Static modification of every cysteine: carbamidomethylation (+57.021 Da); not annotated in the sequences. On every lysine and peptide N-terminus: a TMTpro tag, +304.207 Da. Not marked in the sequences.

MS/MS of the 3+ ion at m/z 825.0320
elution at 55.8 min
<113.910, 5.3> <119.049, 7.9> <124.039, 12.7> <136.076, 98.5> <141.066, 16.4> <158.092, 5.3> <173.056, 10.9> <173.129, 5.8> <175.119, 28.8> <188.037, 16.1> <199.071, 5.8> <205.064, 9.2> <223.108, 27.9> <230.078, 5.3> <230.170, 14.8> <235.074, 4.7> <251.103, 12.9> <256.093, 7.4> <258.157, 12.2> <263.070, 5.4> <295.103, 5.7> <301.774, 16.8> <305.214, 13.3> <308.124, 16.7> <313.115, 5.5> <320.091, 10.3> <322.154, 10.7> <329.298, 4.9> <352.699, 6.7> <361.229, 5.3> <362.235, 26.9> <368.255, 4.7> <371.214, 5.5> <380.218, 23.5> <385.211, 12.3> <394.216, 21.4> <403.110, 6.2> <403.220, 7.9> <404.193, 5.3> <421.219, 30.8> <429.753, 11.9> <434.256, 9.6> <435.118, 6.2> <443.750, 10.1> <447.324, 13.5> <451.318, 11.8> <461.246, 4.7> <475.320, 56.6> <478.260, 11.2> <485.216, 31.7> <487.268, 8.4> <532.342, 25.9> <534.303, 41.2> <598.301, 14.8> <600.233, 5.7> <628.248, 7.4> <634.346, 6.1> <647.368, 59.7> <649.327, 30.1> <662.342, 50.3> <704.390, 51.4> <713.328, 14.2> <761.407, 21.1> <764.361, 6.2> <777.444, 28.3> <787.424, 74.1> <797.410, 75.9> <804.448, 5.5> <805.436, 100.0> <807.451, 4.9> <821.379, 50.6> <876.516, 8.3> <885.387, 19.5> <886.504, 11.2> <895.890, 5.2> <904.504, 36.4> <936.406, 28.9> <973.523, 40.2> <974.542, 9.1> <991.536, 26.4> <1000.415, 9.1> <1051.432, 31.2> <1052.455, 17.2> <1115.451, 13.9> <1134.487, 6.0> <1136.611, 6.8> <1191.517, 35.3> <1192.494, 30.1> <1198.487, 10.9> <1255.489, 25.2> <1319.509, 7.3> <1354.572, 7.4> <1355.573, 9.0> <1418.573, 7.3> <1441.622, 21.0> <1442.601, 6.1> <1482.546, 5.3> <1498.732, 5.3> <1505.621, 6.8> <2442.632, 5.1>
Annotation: 136.076 (imm(Y)) | 158.092 (y1-NH3) | 173.056 (GD internal) | 175.119 (y1) | 205.064 (GM[Oxidation] internal) | 223.108 (SY-CO internal) | 230.078 (GDG internal) | 235.074 (M[Oxidation]D-CO internal) | 251.103 (SY internal) | 258.157 (y2-CH4SO) | 263.070 (M[Oxidation]D internal) | 305.214 (intact tag) | 308.124 (SYG internal) | 320.091 (GM[Oxidation]D internal) | 322.154 (y2) | 362.235 (b1) | 403.110 (DDGD internal) | 421.219 (y3-CH4SO) | 435.118 (GM[Oxidation]DD internal) | 447.324 (a2) | 475.320 (b2) | 485.216 (y3) | 532.342 (b3) | 534.303 (y4-CH4SO) | 598.301 (y4) | 647.368 (b4) | 649.327 (y5-CH4SO) | 704.390 (b5) | 713.328 (y5) | 764.361 (y6-CH4SO) | 777.444 (a6) | 787.424 (b6-H2O) | 805.436 (b6) | 821.379 (y7-CH4SO) | 876.516 (a7) | 904.504 (b7) | 936.406 (y8-CH4SO) | 973.523 (b8-H2O) | 991.536 (b8) | 1051.432 (y9-CH4SO) | 1255.489 (y11-CH4SO) | 1482.546 (y12)
Candidate: GIGDGTVSYGM[Oxidation]DDGDDIYM[Oxidation]R, firm, 99%
Monoisotopic mass: 2472.0746 Da
Precursor error: -0.2 ppm
Bonds covered: 13 of 19
Measured neutral mass: 2472.074 Da

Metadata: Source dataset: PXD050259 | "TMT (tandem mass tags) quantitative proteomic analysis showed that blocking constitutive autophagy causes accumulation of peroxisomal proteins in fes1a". Organism: Arabidopsis thaliana. enzyme=trypsin. The mass spectrometer used was Q Exactive HF, with HCD as the fragmentation method.